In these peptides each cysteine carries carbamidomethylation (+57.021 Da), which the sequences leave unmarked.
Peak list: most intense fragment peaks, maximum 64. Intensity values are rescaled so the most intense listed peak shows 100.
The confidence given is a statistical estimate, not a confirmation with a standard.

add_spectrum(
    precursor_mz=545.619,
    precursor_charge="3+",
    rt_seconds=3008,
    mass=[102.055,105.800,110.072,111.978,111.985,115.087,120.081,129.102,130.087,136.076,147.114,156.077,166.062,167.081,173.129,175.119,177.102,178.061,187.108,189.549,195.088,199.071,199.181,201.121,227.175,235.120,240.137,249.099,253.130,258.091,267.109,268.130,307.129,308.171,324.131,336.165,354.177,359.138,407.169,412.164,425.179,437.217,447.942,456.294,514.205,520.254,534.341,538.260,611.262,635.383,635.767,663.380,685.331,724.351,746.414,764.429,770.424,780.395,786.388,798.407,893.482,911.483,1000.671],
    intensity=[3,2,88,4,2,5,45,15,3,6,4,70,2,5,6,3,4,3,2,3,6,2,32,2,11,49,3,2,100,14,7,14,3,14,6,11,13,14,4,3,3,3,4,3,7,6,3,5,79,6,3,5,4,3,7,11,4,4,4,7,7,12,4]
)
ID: LLLGHETFIPCTPH
Estimated probability: 0.99
Runners-up: nothing close
Theoretical neutral mass: 1633.8286 Da | Share of listed intensity explained: 81% | Cleavages seen: 10 of 13 | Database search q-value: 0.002 | Termini: one end was not made by the enzyme
Matched peaks: immonium E (102.055) | immonium H (110.072) | immonium F (120.081) | y1 (156.077) | int. GH (195.088) | a2 (199.181) | b2 (227.175) | y2-H2O (235.120) | int. HE-H2O (249.099) | y2 (253.130) | int. PC (258.091) | int. HE (267.109) | int. LGH (308.171) | int. GHE (324.131) | y3-H2O (336.165) | y3 (354.177) | int. PCT (359.138) | int. GHET (425.179) | int. LGHE (437.217) | y4 (514.205) | b5 (534.341) | y5 (611.262) | a6 (635.383) | b6 (663.380) | y6 (724.351) | b7-H2O (746.414) | b7 (764.429) | b8-H2O (893.482) | b8 (911.483)

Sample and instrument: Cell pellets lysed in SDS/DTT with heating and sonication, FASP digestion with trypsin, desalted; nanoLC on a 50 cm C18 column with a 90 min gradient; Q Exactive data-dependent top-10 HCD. Conditions of this sample: organism: Treponema pedis; material: cell pellet. The protease used was trypsin. Data acquired on Q Exactive.